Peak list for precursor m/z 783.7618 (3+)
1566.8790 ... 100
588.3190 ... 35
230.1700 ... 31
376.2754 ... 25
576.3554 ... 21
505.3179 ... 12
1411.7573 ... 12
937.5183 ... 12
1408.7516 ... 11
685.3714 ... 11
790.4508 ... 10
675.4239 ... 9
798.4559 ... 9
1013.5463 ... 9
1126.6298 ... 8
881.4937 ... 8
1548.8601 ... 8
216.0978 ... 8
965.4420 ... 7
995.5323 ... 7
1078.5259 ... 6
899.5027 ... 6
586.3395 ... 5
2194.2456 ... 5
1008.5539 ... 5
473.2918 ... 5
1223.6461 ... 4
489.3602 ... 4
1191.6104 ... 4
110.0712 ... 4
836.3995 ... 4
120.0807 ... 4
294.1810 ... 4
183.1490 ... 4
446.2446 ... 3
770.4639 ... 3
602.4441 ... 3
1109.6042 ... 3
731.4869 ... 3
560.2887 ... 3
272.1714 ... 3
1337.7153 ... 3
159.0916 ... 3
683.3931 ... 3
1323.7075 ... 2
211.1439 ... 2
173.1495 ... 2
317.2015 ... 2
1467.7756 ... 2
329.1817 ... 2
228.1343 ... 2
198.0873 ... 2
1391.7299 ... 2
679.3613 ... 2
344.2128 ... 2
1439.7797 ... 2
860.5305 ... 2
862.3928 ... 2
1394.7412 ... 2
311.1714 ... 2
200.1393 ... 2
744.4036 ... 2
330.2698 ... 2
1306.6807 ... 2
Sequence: K[+229.1629]DDPLTNLNTAFDVAEK[+229.1629]
Match confidence: 98%
Modified residues: a TMT 6/10/11-plex tag on K1 and a TMT 6/10/11-plex tag on K17 | Molecular formula: C98[13C]8H171N23[15N]2O34 | Error: +0.3 ppm | Protein's organism: Homo sapiens | Observed mass: 2348.264 Da | Order taken from the database: K1-D2
Peak annotations:
m/z 588.3190: b3
m/z 230.1700: tag ion
m/z 376.2754: y1
m/z 576.3554: y3
m/z 505.3179: y2
m/z 937.5183: y6
m/z 685.3714: b4
m/z 790.4508: y5
m/z 675.4239: y4
m/z 798.4559: b5
m/z 1013.5463: b7
m/z 1126.6298: b8
m/z 216.0978: int. TN
m/z 995.5323: b7-H2O
m/z 899.5027: b6
m/z 1008.5539: y7
m/z 473.2918: b2
m/z 1223.6461: y9
m/z 120.0807: Imm-F
m/z 183.1490: int. PL-CO
m/z 770.4639: a5
m/z 1109.6042: y8
m/z 1323.7075: b10-H2O
m/z 211.1439: int. PL
m/z 329.1817: int. LTN
m/z 228.1343: int. NL
m/z 198.0873: int. TN-H2O
m/z 1394.7412: b11-H2O
m/z 311.1714: int. LTN-H2O
m/z 200.1393: int. NL-CO
m/z 330.2698: a1

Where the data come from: This sample is of Homo sapiens origin. The sample was digested using trypsin. MS/MS acquired on Q Exactive HF-X. The software merged each recognised isotope cluster into one peak at charge 1.